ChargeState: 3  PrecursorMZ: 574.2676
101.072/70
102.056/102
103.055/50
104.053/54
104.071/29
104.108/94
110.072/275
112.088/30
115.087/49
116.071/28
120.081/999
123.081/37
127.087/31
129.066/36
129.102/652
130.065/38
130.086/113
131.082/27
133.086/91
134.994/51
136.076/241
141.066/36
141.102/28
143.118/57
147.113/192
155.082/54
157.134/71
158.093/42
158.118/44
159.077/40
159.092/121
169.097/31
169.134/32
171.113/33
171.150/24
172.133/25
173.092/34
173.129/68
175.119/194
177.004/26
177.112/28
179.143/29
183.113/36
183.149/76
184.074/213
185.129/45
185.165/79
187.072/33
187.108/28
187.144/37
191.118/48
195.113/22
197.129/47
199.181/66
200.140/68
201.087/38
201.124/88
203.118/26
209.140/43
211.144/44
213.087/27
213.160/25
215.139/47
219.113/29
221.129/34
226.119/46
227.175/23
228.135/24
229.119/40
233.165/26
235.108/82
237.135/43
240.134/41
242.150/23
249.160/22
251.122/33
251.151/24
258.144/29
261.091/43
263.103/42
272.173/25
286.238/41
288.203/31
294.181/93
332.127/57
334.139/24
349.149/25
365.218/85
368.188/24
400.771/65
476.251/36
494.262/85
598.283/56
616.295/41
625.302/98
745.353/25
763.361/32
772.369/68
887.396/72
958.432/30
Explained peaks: y1 +K 147.113, y2 +F 294.181, y3 +A 365.218, y3++ 183.113, y4 +E 494.262, y5 +M 625.302, y6 +F 772.369, y7 +D 887.396, y8 +A 958.432, b2 +AK 200.140, b6 616.295, b7 +F 763.361, y1-H2O 129.102, y1-NH3 130.086, y4-H2O 476.251, b6-H2O 598.283, b7-H2O 745.353, internal MEA 332.127, internal FAD 334.139, Imm-E 102.056, Imm-M 104.053, Imm-F 120.081
Interpretation: AKEEGTFADFMEAFK (99%)
Precursor error: -0.3 ppm | Backbone bonds with an ion: 10 of 14 | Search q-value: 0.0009 | Residues whose order the peaks leave open: A1-K2, E3-T6

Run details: Sample organism: Macrostomum lignano. Experimental condition: strain: DV1. The peptides come from proteins digested with trypsin. These are HCD spectra acquired on Q Exactive.